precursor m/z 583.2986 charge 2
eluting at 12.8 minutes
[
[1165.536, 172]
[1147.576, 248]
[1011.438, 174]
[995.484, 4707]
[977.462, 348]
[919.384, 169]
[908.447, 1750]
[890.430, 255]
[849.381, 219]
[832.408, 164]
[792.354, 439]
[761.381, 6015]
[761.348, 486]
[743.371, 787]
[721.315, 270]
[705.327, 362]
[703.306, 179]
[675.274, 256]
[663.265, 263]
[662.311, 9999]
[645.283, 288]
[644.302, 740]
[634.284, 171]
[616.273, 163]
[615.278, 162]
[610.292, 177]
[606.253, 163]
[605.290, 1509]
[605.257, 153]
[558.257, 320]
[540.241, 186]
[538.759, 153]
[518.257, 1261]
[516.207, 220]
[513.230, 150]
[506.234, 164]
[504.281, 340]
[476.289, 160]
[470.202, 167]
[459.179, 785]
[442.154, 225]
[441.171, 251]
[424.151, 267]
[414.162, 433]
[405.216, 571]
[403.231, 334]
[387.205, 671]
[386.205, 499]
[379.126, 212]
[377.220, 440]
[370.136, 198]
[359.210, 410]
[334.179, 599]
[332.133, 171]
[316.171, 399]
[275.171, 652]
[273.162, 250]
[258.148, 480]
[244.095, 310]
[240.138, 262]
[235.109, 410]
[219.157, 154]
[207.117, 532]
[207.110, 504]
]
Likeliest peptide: AVSFVGSDQAGK
Confidence: 99%
Chemical formula: C50H80N14O18
Calculated monoisotopic mass: 1164.5775 Da
Assigned peaks:
[
[1165.536, 172] ?
[1147.576, 248] ?
[1011.438, 174] ?
[995.484, 4707] y(10)
[977.462, 348] y(10)-H2O
[919.384, 169] ?
[908.447, 1750] y(9)
[890.430, 255] y(9)-H2O
[849.381, 219] ?
[832.408, 164] ?
[792.354, 439] ?
[761.381, 6015] y(8)
[761.348, 486] ?
[743.371, 787] y(8)-H2O
[721.315, 270] ?
[705.327, 362] ?
[703.306, 179] ?
[675.274, 256] ?
[663.265, 263] ?
[662.311, 9999] y(7)
[645.283, 288] y(7)-NH3
[644.302, 740] y(7)-H2O
[634.284, 171] ?
[616.273, 163] ?
[615.278, 162] ?
[610.292, 177] ?
[606.253, 163] ?
[605.290, 1509] y(6)
[605.257, 153] ?
[558.257, 320] ?
[540.241, 186] ?
[538.759, 153] ?
[518.257, 1261] y(5)
[516.207, 220] ?
[513.230, 150] ?
[506.234, 164] ?
[504.281, 340] b(5)
[476.289, 160] a(5)
[470.202, 167] ?
[459.179, 785] ?
[442.154, 225] ?
[441.171, 251] ?
[424.151, 267] ?
[414.162, 433] ?
[405.216, 571] b(4)
[403.231, 334] y(4)
[387.205, 671] b(4)-H2O
[386.205, 499] y(4)-NH3
[379.126, 212] ?
[377.220, 440] a(4)
[370.136, 198] ?
[359.210, 410] ?
[334.179, 599] internal-VSF
[332.133, 171] ?
[316.171, 399] ?
[275.171, 652] y(3)
[273.162, 250] ?
[258.148, 480] b(3)
[244.095, 310] internal-DQ
[240.138, 262] b(3)-H2O
[235.109, 410] internal-SF
[219.157, 154] ?
[207.117, 532] ?
[207.110, 504] ?
]

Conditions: Protease: trypsin. Instrument used: timsTOF Pro.